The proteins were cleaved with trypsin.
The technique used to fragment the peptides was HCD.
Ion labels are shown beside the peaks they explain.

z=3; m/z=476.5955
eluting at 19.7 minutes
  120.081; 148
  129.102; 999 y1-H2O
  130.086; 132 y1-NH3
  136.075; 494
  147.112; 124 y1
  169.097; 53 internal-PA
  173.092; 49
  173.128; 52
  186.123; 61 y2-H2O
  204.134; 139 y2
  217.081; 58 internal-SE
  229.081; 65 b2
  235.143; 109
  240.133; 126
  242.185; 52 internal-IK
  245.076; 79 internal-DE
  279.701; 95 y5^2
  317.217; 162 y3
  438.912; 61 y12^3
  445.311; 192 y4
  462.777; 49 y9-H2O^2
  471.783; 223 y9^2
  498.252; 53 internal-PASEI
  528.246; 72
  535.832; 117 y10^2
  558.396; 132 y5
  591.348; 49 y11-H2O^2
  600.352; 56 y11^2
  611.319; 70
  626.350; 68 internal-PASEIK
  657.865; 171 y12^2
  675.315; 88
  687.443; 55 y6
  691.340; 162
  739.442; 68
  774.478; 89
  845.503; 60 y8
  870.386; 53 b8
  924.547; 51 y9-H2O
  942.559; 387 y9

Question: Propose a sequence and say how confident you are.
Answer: (ac)-ADEKPASEIKIGK 99%